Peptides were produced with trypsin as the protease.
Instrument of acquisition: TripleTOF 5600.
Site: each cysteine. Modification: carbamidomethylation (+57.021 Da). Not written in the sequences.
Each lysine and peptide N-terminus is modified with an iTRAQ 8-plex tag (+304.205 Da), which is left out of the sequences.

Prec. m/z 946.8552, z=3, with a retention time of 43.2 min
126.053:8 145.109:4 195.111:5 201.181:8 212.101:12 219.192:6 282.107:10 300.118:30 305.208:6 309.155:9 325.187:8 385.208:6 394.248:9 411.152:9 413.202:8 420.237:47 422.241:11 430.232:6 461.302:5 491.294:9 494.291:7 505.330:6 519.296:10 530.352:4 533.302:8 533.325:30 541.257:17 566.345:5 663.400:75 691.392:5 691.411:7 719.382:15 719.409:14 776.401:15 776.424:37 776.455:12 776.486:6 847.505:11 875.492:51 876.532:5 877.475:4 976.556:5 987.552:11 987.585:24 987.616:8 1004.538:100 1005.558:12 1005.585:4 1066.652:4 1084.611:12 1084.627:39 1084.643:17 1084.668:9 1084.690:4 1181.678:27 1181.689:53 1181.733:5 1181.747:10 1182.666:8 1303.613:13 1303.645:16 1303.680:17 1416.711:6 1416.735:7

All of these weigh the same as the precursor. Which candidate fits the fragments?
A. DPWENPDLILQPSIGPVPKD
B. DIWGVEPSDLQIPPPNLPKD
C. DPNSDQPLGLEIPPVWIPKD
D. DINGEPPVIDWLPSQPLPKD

Result: B, DIWGVEPSDLQIPPPNLPKD.

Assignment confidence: very strong
Annotated peaks: [(1004.54, "b6"), (663.40, "y3"), (875.49, "b5"), (420.24, "b1"), (1084.63, "y7"), (776.42, "b4"), (533.33, "b2"), (300.12, "int. PSD"), (1181.68, "y8"), (987.59, "y6"), (541.26, "int. PSDLQ"), (1303.65, "b9"), (719.41, "b3"), (212.10, "int. PN"), (422.24, "int. PPNL"), (519.30, "int. PPPNL"), (282.11, "int. PSD-18"), (309.16, "int. PPN"), (413.20, "int. VEPS"), (325.19, "int. PNL"), (1416.74, "b10"), (691.41, "a3"), (494.29, "y6^2+"), (776.49, "y4"), (505.33, "a2"), (195.11, "int. PP"), (566.35, "y2")]